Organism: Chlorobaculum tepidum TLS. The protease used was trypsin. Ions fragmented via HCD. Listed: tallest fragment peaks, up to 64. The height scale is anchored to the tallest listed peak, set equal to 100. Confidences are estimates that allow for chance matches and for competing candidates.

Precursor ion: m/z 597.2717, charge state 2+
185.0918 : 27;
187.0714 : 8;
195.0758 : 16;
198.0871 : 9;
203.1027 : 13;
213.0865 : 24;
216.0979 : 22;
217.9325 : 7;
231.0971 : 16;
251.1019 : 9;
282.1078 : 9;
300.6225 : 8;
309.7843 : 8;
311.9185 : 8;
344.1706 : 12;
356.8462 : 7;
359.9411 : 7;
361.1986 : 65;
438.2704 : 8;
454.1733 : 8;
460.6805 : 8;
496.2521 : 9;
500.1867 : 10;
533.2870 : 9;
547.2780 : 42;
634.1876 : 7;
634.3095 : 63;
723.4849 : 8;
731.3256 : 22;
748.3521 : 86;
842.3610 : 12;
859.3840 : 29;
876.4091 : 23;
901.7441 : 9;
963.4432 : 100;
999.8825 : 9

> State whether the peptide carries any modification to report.
None to report.

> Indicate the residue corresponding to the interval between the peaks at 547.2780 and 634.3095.
Here the gap is 87.0315, a match for serine (S) with its residue mass of 87.0320.

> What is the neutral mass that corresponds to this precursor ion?
A neutral mass of 1192.529 Da follows from (m/z − 1.00728) × 2.

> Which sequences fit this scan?
1) ETSQNSWWR: near certain

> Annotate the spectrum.
198.0871 = internal-SQ-H2O, 203.1027 = a2, 213.0865 = b2-H2O, 216.0979 = internal-SQ, 231.0971 = b2, 344.1706 = y2-NH3, 361.1986 = y2, 547.2780 = y3, 634.3095 = y4, 731.3256 = y5-NH3, 748.3521 = y5, 859.3840 = y6-NH3, 876.4091 = y6, 963.4432 = y7